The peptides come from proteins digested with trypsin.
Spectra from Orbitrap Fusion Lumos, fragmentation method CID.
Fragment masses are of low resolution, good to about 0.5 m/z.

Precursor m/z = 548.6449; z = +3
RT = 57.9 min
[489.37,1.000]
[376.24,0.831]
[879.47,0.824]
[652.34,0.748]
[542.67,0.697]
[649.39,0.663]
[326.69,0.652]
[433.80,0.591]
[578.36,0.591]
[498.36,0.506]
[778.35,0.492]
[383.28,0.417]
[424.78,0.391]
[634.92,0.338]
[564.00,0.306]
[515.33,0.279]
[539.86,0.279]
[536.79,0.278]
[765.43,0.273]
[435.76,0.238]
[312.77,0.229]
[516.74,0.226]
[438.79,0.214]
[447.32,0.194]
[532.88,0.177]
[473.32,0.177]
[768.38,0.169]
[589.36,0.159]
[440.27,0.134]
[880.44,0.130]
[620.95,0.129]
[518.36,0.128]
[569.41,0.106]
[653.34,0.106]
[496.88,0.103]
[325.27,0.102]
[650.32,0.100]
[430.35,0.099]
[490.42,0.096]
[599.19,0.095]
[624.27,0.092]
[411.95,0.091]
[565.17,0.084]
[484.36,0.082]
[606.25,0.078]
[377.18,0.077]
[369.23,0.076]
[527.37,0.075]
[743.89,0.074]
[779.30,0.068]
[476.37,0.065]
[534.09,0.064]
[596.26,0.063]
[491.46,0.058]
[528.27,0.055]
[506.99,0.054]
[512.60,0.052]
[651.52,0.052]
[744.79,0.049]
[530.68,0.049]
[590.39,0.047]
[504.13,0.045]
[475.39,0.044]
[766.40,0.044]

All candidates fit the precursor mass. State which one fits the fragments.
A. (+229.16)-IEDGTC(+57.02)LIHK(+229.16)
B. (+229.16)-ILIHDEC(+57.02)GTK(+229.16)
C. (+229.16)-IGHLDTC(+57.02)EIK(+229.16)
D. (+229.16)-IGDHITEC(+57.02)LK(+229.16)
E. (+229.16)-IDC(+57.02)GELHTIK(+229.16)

Answer: D
Counting the matched b and y ions gives 3 for A, 7 for B, 13 for C, 19 for D and 7 for E.

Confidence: 0.99
Identified fragments:
376.24,y1
489.37,y2
649.39,y3
325.27,y3 2+
778.35,y4
879.47,y5
440.27,y5 2+
496.88,y6 2+
515.33,b3
652.34,b4
326.69,b4 2+
765.43,b5
383.28,b5 2+
433.80,b6 2+
498.36,b7 2+
578.36,b8 2+
634.92,b9 2+
424.78,b6-H2O 2+
569.41,b8-H2O 2+
542.67,p-H2O 3+
377.18,y1 iso1
490.42,y2 iso1
650.32,y3 iso1
653.34,b4 iso1
766.40,b5 iso1
779.30,y4 iso1
880.44,y5 iso1